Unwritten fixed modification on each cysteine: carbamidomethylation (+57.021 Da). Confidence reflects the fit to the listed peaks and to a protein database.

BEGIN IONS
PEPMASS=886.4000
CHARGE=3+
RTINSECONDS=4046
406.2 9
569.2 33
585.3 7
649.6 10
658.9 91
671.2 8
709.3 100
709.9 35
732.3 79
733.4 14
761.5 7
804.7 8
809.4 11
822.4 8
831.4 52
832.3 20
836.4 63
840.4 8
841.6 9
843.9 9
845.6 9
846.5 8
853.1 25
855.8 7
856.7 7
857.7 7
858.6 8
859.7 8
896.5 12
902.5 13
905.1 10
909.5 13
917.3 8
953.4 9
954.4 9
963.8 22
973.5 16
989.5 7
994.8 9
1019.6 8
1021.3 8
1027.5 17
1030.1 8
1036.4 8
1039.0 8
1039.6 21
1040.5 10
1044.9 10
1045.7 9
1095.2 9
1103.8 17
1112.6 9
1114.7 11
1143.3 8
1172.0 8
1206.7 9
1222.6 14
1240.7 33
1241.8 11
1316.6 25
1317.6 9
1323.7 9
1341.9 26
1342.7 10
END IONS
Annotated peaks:
406.2	y_3
569.2	y_4
732.3	y_5
831.4	y_6
902.5	y_7
989.5	y_8
1316.6	y_11
658.9	y_11^2
709.3	y_12^2
809.4	y_14^2
853.1	y_15^2
909.5	y_16^2
973.5	y_17^2
1039.0	y_18^2
1112.6	y_19^2
840.4	b_8
953.4	b_9
1240.7	b_12
1341.9	b_13
963.8	b_19^2
1044.9	b_20^2
1206.7	b_22^2
1030.1	y_18-18^2
822.4	b_8-18
1222.6	b_12-18
1323.7	b_13-18
905.1	b_18-18^2
733.4	y_5 13C
832.3	y_6 13C
1241.8	b_12 13C
1317.6	y_11 13C
1342.7	b_13 13C
Sequences that fit:
1. SSSTAFMQLSSLTPDDSAVYYCAR, very high
Calculated mass: 2656.1785 Da; Error: -0.1 ppm; Explained intensity: 65%; Bond coverage: 15 of 23; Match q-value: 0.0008; From protein: Ig-like domain-containing protein (A0ABK0LF31); Organism: Rattus norvegicus; Neutral mass: 2656.178 Da

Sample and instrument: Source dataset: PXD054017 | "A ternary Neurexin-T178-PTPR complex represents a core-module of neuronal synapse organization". The study's record names Mus musculus and Rattus norvegicus. Experimental condition: material: brain membrane fraction; treatment: affinity purification with anti-NLGN3; method: Orbitrap Elite, CID top10. The protease used was trypsin. Precursors were fragmented using CID. The fragment scans are low resolution (about ±0.5 m/z).